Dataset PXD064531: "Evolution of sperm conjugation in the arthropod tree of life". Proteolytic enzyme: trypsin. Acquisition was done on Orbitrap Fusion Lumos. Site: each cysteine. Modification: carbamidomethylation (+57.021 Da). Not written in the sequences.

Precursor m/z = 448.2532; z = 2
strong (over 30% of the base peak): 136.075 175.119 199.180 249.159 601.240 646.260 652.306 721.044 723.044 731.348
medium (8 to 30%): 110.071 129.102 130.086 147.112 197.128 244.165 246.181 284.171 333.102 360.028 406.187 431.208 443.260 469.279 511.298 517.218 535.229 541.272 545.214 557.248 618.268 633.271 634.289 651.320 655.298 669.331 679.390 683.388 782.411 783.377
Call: ILQAADHK
ID confidence: 99%
Modified residues: none
Elemental formula: C39H66N12O12
Monoisotopic mass: 894.4923 Da
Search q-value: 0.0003
From protein: Ig-like domain-containing protein (g.11487, A0A1B6GGZ2)
Measured neutral mass: 894.492 Da
Residues whose order the peaks leave open: A4-D6
Fragment assignments: imm H 110.07 | y(1)-H2O 129.10 | y(1)-NH3 130.09 | y(1) 147.11 | a(2) 199.18 | y(2) 284.17 | y(5) 541.27 | y(6)-H2O 651.32 | y(6)-NH3 652.31 | y(6) 669.33 | y(7) 782.41